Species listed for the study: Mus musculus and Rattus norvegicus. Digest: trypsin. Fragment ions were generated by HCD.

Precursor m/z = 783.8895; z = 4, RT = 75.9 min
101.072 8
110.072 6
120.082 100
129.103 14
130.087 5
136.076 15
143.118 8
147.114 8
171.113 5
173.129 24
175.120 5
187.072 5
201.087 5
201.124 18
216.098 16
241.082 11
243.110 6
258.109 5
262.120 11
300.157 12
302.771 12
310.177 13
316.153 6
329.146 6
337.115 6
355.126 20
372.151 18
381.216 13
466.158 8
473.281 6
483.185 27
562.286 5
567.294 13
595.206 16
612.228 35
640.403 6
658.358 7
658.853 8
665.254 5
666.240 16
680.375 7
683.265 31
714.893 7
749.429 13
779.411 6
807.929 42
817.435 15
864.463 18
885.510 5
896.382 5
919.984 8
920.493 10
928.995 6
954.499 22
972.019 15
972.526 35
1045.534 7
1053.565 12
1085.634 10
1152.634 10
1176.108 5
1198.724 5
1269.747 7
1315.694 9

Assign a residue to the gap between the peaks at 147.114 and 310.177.
The peaks are 163.063 apart, matching tyrosine (Y) with residue mass 163.063.

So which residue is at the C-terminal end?
It is lysine (K).

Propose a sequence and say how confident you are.
* [Gln->pyro-Glu]-QENQEAVGGFFSQIGELYVVHHLWAYK, 99%

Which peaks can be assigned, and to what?
101.07  imm Q
110.07  imm H
120.08  imm F
129.10  y1-H2O+
130.09  y1-NH3+
136.08  imm Y
143.12  internal AV-CO
147.11  y1+
171.11  internal AV
187.07  internal GE
201.09  internal EA
216.10  internal SQ
241.08  b2+
243.11  internal NQ
258.11  internal QE
262.12  internal GGF
300.16  internal EAV
310.18  y2+
329.15  internal QEA
337.12  b3-H2O+
355.13  b3+
372.15  internal ENQ
381.22  y3+
466.16  b4-NH3+
483.19  b4+
567.29  y4+
595.21  b5-NH3+
612.23  b5+
658.36  y10++
665.25  b6-H2O+
666.24  b6-NH3+
680.38  y5+
683.27  b6+
714.89  y11++
779.41  y12++
807.93  y13++
817.44  y6+
864.46  y14++
896.38  b9+
919.98  y15-NH3++
920.49  y15-NH3++ isotope
954.50  y7+
972.02  y16++
972.53  y16++ isotope
1045.53  y17++
1053.57  y8+
1152.63  y9+
1176.11  y20++
1315.69  y10+

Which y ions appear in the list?
y1, y2, y3, y4, y5, y6, y7, y8, y9, y10, y11, y12, y13, y14, y16, y17 and y20.

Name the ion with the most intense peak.
Assignment for m/z 120.082: imm F, i.e. the immonium ion of phenylalanine.